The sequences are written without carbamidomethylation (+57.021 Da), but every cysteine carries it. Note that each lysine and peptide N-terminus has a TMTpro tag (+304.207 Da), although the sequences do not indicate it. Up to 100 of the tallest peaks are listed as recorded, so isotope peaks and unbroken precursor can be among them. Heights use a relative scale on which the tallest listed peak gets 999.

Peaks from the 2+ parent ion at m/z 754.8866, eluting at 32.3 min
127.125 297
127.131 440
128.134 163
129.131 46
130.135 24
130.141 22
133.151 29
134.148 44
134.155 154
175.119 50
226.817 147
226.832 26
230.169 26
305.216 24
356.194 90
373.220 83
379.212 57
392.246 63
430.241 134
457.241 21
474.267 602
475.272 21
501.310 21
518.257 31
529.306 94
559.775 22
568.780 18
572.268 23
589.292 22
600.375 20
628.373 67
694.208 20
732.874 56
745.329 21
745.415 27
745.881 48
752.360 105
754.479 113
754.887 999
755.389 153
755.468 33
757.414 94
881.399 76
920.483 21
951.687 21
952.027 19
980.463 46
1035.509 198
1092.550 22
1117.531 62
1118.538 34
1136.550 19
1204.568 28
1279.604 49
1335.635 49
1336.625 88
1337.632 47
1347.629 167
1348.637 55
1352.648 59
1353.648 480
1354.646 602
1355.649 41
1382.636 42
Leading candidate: SHVEYDTPTR (99%)
Theoretical neutral mass: 1507.7592 Da | Precursor error: -0.3 ppm | Intensity explained: 64% | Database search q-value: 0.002 | Observed mass: 1507.759 Da | Order taken from the database: P8-T9
Identified fragments: y1 = 175.12, y3 = 373.22, y4 = 474.27, y5 = 589.29, y6 = 752.36, y7 = 881.40, y8 = 980.46, y9 = 1117.53, b1 = 392.25, b2 = 529.31, b3 = 628.37, b4 = 757.41, b5 = 920.48, b6 = 1035.51, b6^2 = 518.26, b7 = 1136.55, b7^2 = 568.78, y3-NH3 = 356.19, y4-NH3 = 457.24, y5-NH3 = 572.27, b7-H2O^2 = 559.78, a2 = 501.31, a3 = 600.38, precursor-H2O^2 = 745.88, precursor^2 = 754.89, intact tag = 305.22, tag reporter = 127.13, tag reporter = 127.13, tag reporter = 128.13, tag reporter = 129.13, tag reporter = 130.14, tag reporter = 130.14, tag reporter = 133.15, tag reporter = 134.15, tag reporter = 134.16, y4 13C = 475.27, precursor^2 13C = 755.39, y9 13C = 1118.54

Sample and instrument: Digested with trypsin. The instrument was Orbitrap Fusion Lumos.